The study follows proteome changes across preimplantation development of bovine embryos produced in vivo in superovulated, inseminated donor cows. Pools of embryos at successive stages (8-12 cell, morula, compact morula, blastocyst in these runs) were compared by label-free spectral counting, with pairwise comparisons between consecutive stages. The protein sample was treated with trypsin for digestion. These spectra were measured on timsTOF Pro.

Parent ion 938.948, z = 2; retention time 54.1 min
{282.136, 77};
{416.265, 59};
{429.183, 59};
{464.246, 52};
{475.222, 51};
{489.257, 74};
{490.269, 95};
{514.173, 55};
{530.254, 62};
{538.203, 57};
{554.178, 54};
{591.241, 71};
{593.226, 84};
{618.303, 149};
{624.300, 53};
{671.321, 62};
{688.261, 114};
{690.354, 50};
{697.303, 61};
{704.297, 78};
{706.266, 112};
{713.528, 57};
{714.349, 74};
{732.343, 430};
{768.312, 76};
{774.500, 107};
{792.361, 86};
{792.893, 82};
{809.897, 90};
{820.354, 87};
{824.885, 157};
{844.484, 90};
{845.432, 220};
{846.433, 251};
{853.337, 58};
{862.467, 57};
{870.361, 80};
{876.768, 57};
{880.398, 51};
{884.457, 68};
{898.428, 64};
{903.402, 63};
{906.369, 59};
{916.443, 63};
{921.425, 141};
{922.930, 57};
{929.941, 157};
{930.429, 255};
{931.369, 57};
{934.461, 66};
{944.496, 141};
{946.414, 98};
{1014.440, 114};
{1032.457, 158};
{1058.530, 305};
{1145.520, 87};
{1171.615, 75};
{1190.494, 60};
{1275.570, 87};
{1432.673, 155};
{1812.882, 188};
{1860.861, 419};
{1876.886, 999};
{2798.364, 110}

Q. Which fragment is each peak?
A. 489.257 is y5, 618.303 is y6, 732.343 is y7, 845.432 is y8, 944.496 is y9, 1058.530 is y10, 1171.615 is y11, 1432.673 is y13, 824.885 is y15(2+), 706.266 is b6, 1032.457 is b9, 1145.520 is b10, 464.246 is y9-NH3(2+), 792.893 is y15-CH4SO(2+), 688.261 is b6-H2O, 1014.440 is b9-H2O, 929.941 is parent-H2O(2+), 930.429 is parent-NH3(2+), 1876.886 is parent

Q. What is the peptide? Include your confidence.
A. EVTDM[Oxidation]NLNVINEGGIDK 99%

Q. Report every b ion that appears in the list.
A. b6, b9 and b10.

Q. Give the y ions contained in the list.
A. y5, y6, y7, y8, y9, y10, y11, y13 and y15.

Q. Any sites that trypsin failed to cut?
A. Missed cleavages: none.